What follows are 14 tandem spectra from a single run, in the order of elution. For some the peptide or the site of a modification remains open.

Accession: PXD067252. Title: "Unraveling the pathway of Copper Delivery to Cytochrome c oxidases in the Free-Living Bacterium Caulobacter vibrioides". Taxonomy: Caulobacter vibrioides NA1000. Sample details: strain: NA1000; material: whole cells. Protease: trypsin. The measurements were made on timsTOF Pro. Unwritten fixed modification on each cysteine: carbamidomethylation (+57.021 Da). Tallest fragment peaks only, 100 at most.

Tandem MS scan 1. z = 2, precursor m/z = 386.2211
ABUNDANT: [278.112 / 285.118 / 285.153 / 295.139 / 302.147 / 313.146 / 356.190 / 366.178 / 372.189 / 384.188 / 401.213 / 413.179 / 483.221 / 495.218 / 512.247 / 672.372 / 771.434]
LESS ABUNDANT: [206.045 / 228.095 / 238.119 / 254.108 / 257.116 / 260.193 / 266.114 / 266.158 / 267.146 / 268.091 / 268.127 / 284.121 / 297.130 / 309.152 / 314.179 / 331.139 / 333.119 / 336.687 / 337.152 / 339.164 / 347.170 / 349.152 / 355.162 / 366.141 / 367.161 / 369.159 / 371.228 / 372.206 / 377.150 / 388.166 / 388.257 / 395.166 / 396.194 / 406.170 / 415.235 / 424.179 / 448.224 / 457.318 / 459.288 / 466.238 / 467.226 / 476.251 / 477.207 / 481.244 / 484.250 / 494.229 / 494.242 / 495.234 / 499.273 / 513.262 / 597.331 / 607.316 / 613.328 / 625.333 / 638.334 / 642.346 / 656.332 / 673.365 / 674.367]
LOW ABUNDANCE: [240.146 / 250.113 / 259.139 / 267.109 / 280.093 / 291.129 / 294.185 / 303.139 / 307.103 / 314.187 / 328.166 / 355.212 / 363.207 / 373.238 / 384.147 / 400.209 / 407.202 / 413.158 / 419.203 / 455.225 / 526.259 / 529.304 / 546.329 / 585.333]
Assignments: y2 = 260.193, int(GS(-h2o)SA) = 285.118, b4-H2O = 295.139, b4 = 313.146, y7++ = 336.687, a5 = 356.190, b5-H2O = 366.178, y3-NH3 = 371.228, b5 = 384.188, y3 = 388.257, y4 = 459.288, a6 = 484.250, b6-H2O = 494.242, b6-NH3 = 495.218, b6 = 512.247, y5-NH3 = 529.304, y5 = 546.329, y6-H2O = 597.331, b7-H2O = 607.316, b7 = 625.333, y7 = 672.372, p = 771.434
Rank 1: VGS(-h2o)SAQIK
Reliability: fair, 75%
Runners-up: VGSS(-h2o)AQIK (speculative, 10%)
The doubt is over which residue is modified.

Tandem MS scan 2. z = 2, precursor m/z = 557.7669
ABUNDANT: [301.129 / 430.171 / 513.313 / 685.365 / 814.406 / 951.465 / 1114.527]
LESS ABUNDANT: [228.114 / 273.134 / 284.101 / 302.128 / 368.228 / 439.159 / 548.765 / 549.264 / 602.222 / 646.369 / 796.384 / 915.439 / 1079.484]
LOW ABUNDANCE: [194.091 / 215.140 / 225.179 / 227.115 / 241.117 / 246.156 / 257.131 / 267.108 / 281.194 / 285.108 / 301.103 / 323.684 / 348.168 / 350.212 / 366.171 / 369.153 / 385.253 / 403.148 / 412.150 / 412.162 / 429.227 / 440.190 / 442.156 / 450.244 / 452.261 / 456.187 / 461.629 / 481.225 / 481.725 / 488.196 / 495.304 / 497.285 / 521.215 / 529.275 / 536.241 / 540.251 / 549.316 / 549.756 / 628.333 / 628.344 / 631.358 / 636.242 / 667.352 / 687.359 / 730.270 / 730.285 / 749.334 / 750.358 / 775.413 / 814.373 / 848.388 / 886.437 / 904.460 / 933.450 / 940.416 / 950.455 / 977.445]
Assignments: int(HE) = 267.108, a2 = 273.134, b2 = 301.129, y3-NH3 = 368.228, y3 = 385.253, b3-H2O = 412.162, b3 = 430.171, int(HEGD) = 439.159, y4-H2O = 495.304, y4 = 513.313, p-H2O++ = 548.765, p-H2O++ M+1 = 549.264, b5 = 602.222, y5 = 628.344, y6-H2O = 667.352, y6 = 685.365, b6 = 730.285, y7-H2O = 796.384, y7 = 814.406, y8-H2O = 933.450, b8 = 940.416, y8 = 951.465, p = 1114.527
Rank 1: YHEGDQPLR
Reliability: firm, 99%

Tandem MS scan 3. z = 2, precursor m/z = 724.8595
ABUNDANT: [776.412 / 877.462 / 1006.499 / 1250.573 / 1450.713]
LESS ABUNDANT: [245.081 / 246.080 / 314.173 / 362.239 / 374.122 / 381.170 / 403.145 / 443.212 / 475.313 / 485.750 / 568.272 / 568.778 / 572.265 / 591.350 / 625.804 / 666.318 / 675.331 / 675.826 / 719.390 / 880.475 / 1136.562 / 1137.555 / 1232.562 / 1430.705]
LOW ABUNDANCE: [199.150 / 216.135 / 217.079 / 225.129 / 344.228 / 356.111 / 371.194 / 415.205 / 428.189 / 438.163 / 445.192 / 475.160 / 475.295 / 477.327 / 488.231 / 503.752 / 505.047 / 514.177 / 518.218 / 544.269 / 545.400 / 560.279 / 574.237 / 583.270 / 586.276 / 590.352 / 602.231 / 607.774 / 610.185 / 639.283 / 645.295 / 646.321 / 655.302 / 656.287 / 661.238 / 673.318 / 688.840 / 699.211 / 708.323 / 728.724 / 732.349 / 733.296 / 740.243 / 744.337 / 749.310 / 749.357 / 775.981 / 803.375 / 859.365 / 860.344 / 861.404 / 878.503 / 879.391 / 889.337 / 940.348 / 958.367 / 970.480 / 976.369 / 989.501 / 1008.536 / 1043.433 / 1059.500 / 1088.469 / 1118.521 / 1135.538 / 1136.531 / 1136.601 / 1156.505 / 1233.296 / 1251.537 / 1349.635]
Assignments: int(SK) = 216.135, b3 = 314.173, y3-H2O = 344.228, y3 = 362.239, int(TGED) = 403.145, b4 = 443.212, int(EDLS) = 445.192, y9++ = 503.752, y10++ = 568.272, y10++ M+1 = 568.778, y5 = 590.352, b6-H2O = 655.302, y12-H2O++ = 666.318, y12++ = 675.331, y6 = 719.390, y7 = 776.412, b8 = 859.365, y8 = 877.462, y9 = 1006.499, y10-NH3 = 1118.521, y10 = 1135.538, b11-H2O = 1156.505, y11-H2O = 1232.562, y11 = 1250.573, y12 = 1349.635
Rank 1: VVDQ(deam)ETGEDLSKK
Reliability: firm, 99%

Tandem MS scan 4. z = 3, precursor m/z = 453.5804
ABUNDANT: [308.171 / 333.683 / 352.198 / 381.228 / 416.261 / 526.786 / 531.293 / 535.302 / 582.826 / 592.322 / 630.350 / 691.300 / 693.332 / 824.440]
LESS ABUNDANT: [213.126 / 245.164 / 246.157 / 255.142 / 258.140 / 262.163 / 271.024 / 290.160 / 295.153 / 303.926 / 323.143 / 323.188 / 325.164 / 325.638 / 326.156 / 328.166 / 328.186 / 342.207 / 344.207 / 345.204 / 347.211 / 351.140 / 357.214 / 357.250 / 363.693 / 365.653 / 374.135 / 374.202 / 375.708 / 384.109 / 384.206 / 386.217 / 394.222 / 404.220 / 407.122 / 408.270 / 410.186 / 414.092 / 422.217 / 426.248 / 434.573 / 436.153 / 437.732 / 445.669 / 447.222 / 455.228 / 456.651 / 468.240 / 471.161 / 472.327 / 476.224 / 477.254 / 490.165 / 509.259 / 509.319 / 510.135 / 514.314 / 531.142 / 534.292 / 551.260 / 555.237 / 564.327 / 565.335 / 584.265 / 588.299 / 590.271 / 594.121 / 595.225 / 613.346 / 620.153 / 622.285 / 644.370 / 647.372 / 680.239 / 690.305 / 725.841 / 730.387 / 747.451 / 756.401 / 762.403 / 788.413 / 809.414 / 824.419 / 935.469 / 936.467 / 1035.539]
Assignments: y2 = 246.157, b3-H2O = 290.160, b3 = 308.171, y7++ = 384.206, y4 = 416.261, int(VQGH) = 422.217, y12+++ = 434.573, y9-NH3++ = 468.240, y5 = 531.293, b5 = 535.302, a6 = 564.327, y11++ = 582.826, b6 = 592.322, y6 = 630.350, y8 = 824.440, y9-NH3 = 935.469, y9-NH3 M+1 = 936.467
Rank 1: GHLVQGHVDGLAR
Reliability: firm, 99%

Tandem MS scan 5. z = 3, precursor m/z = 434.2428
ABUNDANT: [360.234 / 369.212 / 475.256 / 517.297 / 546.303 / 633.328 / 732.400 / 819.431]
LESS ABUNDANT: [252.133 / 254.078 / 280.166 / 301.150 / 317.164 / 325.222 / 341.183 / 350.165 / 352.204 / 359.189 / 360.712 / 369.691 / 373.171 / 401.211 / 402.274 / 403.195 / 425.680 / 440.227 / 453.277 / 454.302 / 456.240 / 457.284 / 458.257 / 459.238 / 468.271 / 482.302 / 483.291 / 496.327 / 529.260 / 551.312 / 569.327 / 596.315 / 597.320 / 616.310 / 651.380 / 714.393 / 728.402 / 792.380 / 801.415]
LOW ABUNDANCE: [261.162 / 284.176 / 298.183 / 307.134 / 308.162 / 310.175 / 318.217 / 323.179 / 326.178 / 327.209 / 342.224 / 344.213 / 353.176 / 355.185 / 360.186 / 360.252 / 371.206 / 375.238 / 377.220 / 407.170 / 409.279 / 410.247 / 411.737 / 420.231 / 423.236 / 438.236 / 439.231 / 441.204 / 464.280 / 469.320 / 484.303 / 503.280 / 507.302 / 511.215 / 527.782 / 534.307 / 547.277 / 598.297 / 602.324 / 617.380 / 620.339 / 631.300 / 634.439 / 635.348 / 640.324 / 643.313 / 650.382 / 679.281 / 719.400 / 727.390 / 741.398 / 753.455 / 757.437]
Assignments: b3-H2O = 280.166, int(DGK) = 301.150, y6-H2O++ = 308.162, y6++ = 317.164, y3-H2O = 342.224, int(SALS) = 359.189, y3 = 360.234, b4 = 369.212, int(VSAD) = 373.171, y8-H2O++ = 401.211, a5 = 454.302, y9-NH3++ = 458.257, b5-H2O = 464.280, y4 = 475.256, b5 = 482.302, y5 = 546.303, b6-H2O = 551.312, b6 = 569.327, y6-NH3 = 616.310, y6 = 633.328, b7-H2O = 650.382, y7-H2O = 714.393, y7 = 732.400, y8-H2O = 801.415, y8 = 819.431
Rank 1: PISALSVSADGKR
Reliability: firm, 99%

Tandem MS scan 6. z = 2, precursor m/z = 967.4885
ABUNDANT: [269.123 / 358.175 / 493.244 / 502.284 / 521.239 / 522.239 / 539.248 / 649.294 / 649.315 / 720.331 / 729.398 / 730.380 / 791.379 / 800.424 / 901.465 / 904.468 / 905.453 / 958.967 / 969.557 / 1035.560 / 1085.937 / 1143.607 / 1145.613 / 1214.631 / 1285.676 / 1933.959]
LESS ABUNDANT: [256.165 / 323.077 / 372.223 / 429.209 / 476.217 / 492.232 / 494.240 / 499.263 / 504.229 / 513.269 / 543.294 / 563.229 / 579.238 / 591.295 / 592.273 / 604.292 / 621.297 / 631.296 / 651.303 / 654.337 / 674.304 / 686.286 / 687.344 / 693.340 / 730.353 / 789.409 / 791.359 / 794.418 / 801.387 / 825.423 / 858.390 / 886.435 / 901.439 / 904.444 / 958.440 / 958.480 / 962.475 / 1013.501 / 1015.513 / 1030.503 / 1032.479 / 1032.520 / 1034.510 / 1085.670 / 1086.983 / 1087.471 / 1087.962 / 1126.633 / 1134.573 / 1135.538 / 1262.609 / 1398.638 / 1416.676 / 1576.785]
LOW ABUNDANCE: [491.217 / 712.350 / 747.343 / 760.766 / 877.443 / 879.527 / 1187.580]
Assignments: int(AAL) = 256.165, b3-H2O = 269.123, b4 = 358.175, y4 = 372.223, int(AQTQ) = 429.209, b5 = 521.239, a6 = 621.297, b6 = 649.294, y7-NH3 = 712.350, b7 = 720.331, y7 = 729.398, b8 = 791.359, y8 = 800.424, b9-H2O = 886.435, y9 = 901.465, b9 = 904.444, p-H2O++ = 958.480, p-NH3++ = 958.967, y10-NH3 = 1013.501, y10 = 1030.503, y11 = 1143.607, b12-H2O = 1187.580, y12 = 1214.631, y13 = 1285.676, b14-H2O = 1416.676, y15 = 1576.785, p = 1933.959
Rank 1: ASQAYQAALQ(deam)TAQTQGPAK
Reliability: firm, 98%

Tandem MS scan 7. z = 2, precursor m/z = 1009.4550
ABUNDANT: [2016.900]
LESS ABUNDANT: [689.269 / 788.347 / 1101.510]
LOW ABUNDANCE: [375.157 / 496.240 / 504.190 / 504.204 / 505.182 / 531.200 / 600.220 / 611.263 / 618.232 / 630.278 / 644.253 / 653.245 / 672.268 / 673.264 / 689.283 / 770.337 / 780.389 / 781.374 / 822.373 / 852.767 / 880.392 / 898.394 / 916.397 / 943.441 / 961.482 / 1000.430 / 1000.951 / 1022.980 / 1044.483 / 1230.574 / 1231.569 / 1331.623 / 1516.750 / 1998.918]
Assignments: b4 = 375.157, y4 = 496.240, b5 = 504.190, b7-H2O = 600.220, b7 = 618.232, b8 = 689.269, b9-H2O = 770.337, y7 = 780.389, b9 = 788.347, b10-H2O = 898.394, b10 = 916.397, y8 = 943.441, p-NH3++ = 1000.430, y9 = 1044.483, y10 = 1101.510, p = 2016.900
Rank 1: TGDTEGGAVQGTYGLNYGEK selected as M+1
Reliability: tentative, 55%
Runners-up: TGDTEGGAVQ(deam)GTYGLNYGEK (speculative, 25%); TGDTEGGAVQGTYGLN(deam)YGEK (speculative, 5%)

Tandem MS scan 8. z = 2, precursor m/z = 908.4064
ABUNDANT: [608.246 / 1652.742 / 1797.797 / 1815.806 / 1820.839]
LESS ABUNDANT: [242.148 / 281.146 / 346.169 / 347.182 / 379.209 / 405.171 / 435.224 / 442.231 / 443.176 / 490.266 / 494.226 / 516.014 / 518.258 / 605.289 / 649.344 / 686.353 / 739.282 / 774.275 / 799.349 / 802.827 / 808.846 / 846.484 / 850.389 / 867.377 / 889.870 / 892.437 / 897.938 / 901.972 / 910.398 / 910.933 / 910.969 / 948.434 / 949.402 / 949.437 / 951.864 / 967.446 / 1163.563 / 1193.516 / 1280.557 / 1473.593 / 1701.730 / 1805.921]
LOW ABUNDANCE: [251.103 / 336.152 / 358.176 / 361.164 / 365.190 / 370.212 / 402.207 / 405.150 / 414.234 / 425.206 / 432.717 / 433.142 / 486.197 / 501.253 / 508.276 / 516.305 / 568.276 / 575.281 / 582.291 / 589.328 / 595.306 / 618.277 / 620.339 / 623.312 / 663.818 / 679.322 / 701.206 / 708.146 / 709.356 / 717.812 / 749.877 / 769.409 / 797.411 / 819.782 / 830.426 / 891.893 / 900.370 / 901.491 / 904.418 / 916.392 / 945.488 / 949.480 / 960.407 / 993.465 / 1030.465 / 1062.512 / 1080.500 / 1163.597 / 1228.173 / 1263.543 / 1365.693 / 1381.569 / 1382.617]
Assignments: y3-NH3 = 405.150, b4 = 435.224, b5-H2O = 518.258, b6-H2O = 605.289, y5 = 608.246, b6 = 623.312, y13-H2O++ = 717.812, y14-H2O++ = 799.349, y7 = 850.389, b8 = 867.377, b9-H2O = 948.434, b9-NH3 = 949.402, y8 = 949.437, b10-NH3 = 1062.512, y10 = 1193.516, y11 = 1280.557, y12 = 1381.569, p = 1815.806
Rank 1: ISYATSN(deam)EVLEDACSR
Reliability: tentative, 60%

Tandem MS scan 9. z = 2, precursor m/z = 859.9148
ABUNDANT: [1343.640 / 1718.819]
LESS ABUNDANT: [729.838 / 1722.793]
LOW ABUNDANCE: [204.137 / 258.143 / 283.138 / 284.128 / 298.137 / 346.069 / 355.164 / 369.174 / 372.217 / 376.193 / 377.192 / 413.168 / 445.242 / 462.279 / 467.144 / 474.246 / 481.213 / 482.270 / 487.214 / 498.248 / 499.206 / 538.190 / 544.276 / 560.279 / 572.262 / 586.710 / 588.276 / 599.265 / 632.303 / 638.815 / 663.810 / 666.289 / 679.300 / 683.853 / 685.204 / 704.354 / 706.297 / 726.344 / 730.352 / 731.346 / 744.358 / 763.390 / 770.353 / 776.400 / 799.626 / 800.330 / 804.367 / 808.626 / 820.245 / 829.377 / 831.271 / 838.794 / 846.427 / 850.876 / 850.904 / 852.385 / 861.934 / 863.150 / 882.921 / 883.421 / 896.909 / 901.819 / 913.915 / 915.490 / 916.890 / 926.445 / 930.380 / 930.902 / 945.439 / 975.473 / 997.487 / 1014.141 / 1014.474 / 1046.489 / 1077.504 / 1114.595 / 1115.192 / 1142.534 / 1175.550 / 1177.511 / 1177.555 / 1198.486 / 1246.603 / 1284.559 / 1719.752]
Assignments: y2 = 204.137, int(PAE) = 298.137, int(PAEA) = 369.174, b3 = 376.193, int(DPAE) = 413.168, b5 = 544.276, y11++ = 588.276, y13-NH3++ = 663.810, y6 = 704.354, b7-H2O = 726.344, y14++ = 729.838, b7 = 744.358, y8 = 846.427, p-H2O++ = 850.904, y9 = 975.473, y11 = 1175.550, y12 = 1246.603, y13 = 1343.640, p = 1718.819
Rank 1: LFDPAEAEAAQDKEGK
Reliability: firm, 99%

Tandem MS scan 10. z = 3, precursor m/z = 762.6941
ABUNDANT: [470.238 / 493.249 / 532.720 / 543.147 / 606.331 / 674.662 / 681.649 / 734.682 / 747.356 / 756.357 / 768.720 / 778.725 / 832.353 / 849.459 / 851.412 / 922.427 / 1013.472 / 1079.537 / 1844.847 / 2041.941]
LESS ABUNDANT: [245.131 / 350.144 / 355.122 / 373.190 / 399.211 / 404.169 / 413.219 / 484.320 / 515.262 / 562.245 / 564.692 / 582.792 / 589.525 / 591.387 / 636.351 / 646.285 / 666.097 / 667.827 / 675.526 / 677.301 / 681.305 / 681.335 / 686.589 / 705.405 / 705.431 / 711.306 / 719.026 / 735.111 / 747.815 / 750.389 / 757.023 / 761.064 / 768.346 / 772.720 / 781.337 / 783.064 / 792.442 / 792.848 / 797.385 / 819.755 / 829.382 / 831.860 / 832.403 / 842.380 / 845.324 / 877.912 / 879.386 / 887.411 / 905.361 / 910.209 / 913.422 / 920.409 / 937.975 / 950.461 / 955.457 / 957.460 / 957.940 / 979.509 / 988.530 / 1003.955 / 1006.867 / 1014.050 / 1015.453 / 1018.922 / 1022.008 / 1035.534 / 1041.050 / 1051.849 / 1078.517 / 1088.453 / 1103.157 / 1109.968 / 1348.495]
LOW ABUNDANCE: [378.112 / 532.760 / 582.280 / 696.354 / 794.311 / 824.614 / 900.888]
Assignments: b2 = 245.131, b3 = 373.190, y5 = 493.249, b5 = 515.262, b11++ = 562.245, y6 = 606.331, b13-NH3++ = 646.285, y7 = 705.405, b15++ = 747.815, p-NH3+++ = 757.023, y8 = 792.442, y17++ = 829.382, b17-H2O++ = 831.860, b17-NH3++ = 832.353, y9 = 849.459, y18-NH3++ = 877.912, y19-NH3++ = 913.422, y20++ = 957.460, y11 = 1035.534, y21 = 2041.941
Rank 1: MLQAANHQGGN(deam)QGEGSVLGGFGR
Reliability: tentative, 40%
Runners-up: MLQAANHQ(deam)GGNQGEGSVLGGFGR (speculative, 30%); MLQAANHQGGNQ(deam)GEGSVLGGFGR (speculative, 20%)
The doubt is over which residue is modified.

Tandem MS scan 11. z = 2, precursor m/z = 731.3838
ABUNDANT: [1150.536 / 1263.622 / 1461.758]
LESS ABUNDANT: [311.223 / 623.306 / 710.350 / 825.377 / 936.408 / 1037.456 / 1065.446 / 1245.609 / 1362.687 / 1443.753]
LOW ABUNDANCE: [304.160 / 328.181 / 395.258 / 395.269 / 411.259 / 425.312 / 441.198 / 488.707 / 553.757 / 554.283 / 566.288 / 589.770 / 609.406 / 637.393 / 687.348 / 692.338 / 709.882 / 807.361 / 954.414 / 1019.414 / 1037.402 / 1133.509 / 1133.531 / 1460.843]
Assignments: y2 = 304.160, b4 = 425.312, int(LT(-h2o)ED) = 441.198, y4 = 566.288, y11-H2O++ = 623.306, b6 = 637.393, y6-H2O = 692.338, y6 = 710.350, y7-H2O = 807.361, y7 = 825.377, y8-H2O = 936.408, y8 = 954.414, y9 = 1037.456, y10-NH3 = 1133.509, y10 = 1150.536, y11-H2O = 1245.609, y11 = 1263.622, y12 = 1362.687, p = 1461.758
Rank 1: VVILT(-h2o)EDGSYVER
Reliability: good, 85%

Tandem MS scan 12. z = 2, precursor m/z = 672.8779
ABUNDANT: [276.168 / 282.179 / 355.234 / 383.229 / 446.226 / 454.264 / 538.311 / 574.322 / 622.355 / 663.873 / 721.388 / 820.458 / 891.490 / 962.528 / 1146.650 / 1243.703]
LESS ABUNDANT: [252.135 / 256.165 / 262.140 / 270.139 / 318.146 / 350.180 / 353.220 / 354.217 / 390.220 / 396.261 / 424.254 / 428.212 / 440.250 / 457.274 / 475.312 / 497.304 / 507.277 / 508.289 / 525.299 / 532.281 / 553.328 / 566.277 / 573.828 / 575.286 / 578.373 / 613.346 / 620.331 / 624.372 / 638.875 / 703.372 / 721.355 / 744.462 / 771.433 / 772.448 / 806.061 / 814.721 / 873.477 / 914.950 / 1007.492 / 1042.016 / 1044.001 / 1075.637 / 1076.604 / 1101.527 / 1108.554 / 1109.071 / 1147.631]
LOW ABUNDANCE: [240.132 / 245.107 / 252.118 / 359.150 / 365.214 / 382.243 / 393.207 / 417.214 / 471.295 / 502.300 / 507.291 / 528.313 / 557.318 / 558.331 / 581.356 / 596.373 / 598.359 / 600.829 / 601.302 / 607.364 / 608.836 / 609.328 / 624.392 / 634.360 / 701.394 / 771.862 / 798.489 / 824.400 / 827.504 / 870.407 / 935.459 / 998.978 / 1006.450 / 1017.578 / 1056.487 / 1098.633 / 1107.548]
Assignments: b3-H2O = 252.135, int(ALA) = 256.165, y2 = 262.140, int(FK) = 276.168, int(PAL) = 282.179, int(PALA) = 353.220, a4 = 355.234, b4-H2O = 365.214, b4 = 383.229, int(PALAA) = 424.254, y4-H2O = 428.212, y4 = 446.226, b5 = 454.264, a6 = 497.304, b6-H2O = 507.291, b6 = 525.299, y10++ = 538.311, y11++ = 573.828, y5 = 574.322, a7 = 596.373, y12-H2O++ = 613.346, y12++ = 622.355, b7 = 624.372, p-H2O++ = 663.873, y6-H2O = 703.372, y6 = 721.388, b8 = 771.433, y7 = 820.458, y8-H2O = 873.477, y8 = 891.490, y9 = 962.528, y11 = 1146.650, y12 = 1243.703
Rank 1: TPALAAVFKPSDK
Reliability: firm, 99%

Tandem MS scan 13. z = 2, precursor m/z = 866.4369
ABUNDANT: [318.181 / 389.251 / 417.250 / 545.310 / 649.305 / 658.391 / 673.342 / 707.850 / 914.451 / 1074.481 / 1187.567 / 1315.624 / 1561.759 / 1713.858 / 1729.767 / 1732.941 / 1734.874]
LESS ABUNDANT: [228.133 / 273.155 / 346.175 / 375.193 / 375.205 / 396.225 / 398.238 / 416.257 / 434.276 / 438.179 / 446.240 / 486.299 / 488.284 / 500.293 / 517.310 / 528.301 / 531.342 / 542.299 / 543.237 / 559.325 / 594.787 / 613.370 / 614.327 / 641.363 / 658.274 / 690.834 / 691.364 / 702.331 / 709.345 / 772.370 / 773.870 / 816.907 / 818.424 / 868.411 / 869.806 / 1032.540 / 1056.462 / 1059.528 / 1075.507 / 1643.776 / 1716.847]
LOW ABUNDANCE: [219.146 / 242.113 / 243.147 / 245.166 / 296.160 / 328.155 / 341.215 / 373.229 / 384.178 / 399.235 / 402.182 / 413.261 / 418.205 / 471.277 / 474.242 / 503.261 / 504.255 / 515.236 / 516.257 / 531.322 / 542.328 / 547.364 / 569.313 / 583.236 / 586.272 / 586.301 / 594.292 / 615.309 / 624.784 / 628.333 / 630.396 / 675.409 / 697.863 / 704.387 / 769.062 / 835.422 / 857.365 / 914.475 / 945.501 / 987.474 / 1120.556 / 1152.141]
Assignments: int(VQ) = 228.133, int(GTT(-h2o)) = 242.113, b3 = 318.181, int(VQL) = 341.215, int(FVQ) = 375.205, a4 = 389.251, b4-H2O = 399.235, int(QLC) = 402.182, y3 = 416.257, b4 = 417.250, int(AFVQ) = 446.240, int(FVQL) = 488.284, a5 = 517.310, b5 = 545.310, y10++ = 594.292, a6 = 630.396, b6-NH3 = 641.363, y11-H2O++ = 649.305, b6 = 658.391, y5 = 673.342, y12++ = 707.850, y13-H2O++ = 772.370, y14++ = 816.907, b7 = 818.424, y8 = 914.451, y9-H2O = 1056.462, b10 = 1059.528, y9 = 1074.481, y10 = 1187.567, y11 = 1315.624, y13 = 1561.759
Rank 1: VAFVQLCGTT(-h2o)PCQLR
Reliability: tentative, 45%
Runners-up: VAFVQLCGT(-h2o)TPCQLR (tentative, 40%)
The doubt is over which residue is modified.

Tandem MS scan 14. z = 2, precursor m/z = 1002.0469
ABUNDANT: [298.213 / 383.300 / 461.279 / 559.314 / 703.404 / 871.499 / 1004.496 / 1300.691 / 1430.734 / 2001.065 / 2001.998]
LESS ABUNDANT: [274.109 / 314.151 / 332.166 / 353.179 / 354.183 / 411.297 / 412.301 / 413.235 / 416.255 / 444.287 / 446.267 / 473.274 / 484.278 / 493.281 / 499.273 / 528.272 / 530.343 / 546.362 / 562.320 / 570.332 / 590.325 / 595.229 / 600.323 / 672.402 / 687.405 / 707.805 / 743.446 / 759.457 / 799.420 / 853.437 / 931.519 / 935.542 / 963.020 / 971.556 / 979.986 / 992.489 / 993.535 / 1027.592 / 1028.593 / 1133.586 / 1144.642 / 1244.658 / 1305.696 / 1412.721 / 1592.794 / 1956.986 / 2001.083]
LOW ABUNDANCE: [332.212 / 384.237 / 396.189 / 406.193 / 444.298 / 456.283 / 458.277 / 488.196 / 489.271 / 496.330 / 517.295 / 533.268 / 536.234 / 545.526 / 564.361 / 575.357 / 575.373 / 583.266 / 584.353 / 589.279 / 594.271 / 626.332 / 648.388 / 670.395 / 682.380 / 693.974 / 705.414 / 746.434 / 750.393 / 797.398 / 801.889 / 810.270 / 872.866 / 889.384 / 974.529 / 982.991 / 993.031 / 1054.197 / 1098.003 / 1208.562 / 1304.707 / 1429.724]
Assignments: b3 = 298.213, a4 = 383.300, b4 = 411.297, y4 = 444.298, int(ALIY) = 461.279, y5 = 559.314, y6 = 672.402, b6 = 703.404, y7 = 743.446, y16++ = 853.437, y8 = 871.499, p-H2O++ = 993.031, p-NH3++ = 993.535, y10 = 1027.592, y10 M+1 = 1028.593, y13 = 1300.691, y14-NH3 = 1412.721, y14 = 1429.724, y15 = 1592.794
Rank 1: IALIYEGTN(deam)GVQALDLVGR
Reliability: firm, 98%